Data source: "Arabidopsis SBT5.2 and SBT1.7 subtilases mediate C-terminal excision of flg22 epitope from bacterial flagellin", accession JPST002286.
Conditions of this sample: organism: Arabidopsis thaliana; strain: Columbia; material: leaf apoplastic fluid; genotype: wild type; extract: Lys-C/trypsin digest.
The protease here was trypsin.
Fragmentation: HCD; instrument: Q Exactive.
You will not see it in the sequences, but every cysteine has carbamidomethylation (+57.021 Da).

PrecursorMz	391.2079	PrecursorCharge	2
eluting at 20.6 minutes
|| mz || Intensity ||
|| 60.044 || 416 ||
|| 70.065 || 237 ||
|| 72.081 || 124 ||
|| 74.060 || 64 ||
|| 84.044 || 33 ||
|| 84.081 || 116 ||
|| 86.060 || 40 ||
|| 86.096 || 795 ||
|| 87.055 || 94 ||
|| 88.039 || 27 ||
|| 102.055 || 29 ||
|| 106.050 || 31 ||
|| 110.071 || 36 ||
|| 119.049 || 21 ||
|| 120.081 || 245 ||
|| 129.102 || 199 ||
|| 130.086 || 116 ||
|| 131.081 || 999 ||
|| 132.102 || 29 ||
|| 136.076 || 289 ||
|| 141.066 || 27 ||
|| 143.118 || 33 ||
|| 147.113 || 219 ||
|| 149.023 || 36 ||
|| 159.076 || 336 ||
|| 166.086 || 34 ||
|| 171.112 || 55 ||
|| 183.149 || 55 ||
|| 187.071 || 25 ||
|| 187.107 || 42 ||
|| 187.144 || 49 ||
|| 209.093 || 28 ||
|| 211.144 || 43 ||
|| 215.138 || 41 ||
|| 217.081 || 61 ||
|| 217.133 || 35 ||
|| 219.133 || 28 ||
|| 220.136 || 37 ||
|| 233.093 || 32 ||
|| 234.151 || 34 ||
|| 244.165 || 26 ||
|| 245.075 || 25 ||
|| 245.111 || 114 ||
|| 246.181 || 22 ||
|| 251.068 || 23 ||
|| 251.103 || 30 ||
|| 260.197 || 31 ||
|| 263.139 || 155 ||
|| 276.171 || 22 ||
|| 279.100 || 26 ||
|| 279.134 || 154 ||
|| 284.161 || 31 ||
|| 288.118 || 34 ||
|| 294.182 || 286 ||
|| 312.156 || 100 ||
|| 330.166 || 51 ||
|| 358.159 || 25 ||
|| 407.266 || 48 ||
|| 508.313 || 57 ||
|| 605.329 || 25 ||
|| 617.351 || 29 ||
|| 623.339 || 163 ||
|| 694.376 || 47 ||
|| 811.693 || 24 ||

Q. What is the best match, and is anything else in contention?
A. SADTIFK - confident

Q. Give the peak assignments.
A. 131.08: a2, 86.10: imm(L/I), 60.04: a1, 159.08: b2, 294.18: y2, 120.08: imm(F), 147.11: y1, 129.10: y1-H2O, 623.34: y5, 84.08: imm(K-NH3), 130.09: y1-NH3, 312.16: int DTI-H2O, 74.06: imm(T), 217.08: int DT, 508.31: y4, 330.17: int DTI, 187.14: int TI-CO, 407.27: y3, 694.38: y6, 215.14: int TI, 288.12: int ADT, 88.04: imm(D), 141.07: b2-H2O, 187.07: int AD, 605.33: y5-H2O, 276.17: y2-H2O

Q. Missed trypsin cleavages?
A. No site was missed.

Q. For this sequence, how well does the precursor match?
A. The mass error is -0.7 ppm, as the calculated m/z is 391.2082.

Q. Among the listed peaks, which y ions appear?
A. y1, y2, y3, y4, y5 and y6.